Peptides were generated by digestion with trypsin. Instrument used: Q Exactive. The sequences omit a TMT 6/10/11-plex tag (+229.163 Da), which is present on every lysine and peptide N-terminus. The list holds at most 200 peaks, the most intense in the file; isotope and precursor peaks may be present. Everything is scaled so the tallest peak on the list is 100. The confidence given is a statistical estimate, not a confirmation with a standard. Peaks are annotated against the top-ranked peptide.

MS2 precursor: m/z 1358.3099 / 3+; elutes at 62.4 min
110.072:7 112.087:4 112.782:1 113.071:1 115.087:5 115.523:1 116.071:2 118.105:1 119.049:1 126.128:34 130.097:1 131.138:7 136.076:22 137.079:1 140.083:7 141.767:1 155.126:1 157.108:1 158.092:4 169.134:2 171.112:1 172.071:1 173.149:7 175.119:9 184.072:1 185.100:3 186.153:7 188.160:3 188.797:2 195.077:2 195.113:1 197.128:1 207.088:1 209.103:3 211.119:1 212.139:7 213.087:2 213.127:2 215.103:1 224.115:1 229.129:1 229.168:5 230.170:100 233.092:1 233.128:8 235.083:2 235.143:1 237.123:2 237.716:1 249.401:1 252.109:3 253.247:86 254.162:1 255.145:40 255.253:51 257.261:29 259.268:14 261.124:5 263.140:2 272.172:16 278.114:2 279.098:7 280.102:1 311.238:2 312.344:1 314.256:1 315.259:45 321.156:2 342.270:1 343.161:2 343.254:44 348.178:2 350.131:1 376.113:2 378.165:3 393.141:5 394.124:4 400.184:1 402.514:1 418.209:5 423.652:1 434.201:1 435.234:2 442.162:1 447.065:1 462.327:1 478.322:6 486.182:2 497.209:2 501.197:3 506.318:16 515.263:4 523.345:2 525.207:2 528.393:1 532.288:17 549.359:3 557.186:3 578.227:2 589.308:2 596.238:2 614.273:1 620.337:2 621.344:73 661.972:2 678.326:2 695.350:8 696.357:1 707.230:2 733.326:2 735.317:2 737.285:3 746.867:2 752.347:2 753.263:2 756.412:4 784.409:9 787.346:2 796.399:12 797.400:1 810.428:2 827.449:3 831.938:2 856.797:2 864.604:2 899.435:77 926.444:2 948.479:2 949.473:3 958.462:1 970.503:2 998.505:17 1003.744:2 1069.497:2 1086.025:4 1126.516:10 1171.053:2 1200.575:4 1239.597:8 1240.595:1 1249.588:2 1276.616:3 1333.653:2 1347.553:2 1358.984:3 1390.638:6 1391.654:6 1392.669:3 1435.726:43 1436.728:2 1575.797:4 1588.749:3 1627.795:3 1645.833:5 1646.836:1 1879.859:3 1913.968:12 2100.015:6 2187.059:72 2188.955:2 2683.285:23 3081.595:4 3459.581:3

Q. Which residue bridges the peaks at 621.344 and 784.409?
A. Delta = 163.065; match: tyrosine (Y) (residue mass 163.063).

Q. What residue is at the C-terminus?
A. R (arginine).

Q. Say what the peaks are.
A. {"175.12": "y1 +R", "272.17": "y2 +P", "435.23": "y3 +Y", "532.29": "y4 +P", "695.35": "y5 +Y", "348.18": "y5 2+", "796.40": "y6 +T", "1069.50": "y9 +GSE", "1126.52": "y10 +G", "1239.60": "y11 +L", "1435.73": "y13 +PV", "831.94": "y15 2+ +AR", "1913.97": "y17 +NH", "2100.02": "y19 +GE", "2187.06": "y20 +S", "2683.29": "y25", "343.25": "b1 +I", "506.32": "b2 +Y", "621.34": "b3 +D", "784.41": "b4 +Y", "899.44": "b5 +D", "998.51": "b6 +V", "1390.64": "b9 +YND", "157.11": "y1-H2O", "158.09": "y1-NH3", "254.16": "y2-H2O", "255.15": "y2-NH3", "418.21": "y3-NH3", "515.26": "y4-NH3", "678.33": "y5-NH3", "1645.83": "y15-NH3", "948.48": "y17-H2O 2+", "315.26": "a1", "478.32": "a2", "756.41": "a4", "970.50": "a6", "169.13": "internal-PV-CO", "171.11": "internal-LG", "172.07": "internal-GN", "197.13": "internal-PV", "209.10": "internal-HA", "213.09": "internal-PD", "215.10": "internal-DV", "224.12": "internal-NH-CO", "233.13": "internal-YP-CO", "235.14": "internal-VY-CO", "252.11": "internal-NH", "261.12": "internal-YP", "263.14": "internal-VY", "278.11": "internal-YN", "279.10": "internal-YD", "343.16": "internal-NDL", "378.17": "internal-YDV", "393.14": "internal-YND", "394.12": "internal-DYD", "400.18": "internal-NDLG", "442.16": "internal-YDY", "486.18": "internal-PDSGE", "557.19": "internal-YDYD", "110.07": "immonium H", "112.09": "immonium R-NH3", "136.08": "immonium Y", "230.17": "whole tag", "126.13": "reporter", "131.14": "reporter", "137.08": "immonium Y isotope", "280.10": "internal-YD isotope", "696.36": "y5 isotope", "797.40": "y6 isotope", "1240.60": "y11 isotope", "1436.73": "y13 isotope", "1646.84": "y15-NH3 isotope"}

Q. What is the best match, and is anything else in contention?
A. IYDYDVYNDLGNPDSGENHARPVLGGSETYPYPR (confidence 0.99)

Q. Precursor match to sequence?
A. The computed m/z is 1358.3099; the error is therefore 0.0 ppm.

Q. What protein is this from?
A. Seed linoleate 9S-lipoxygenase-3 (LOX1.3, P09918, Pisum sativum), residues 204 to 237 (shared; other genes: 1).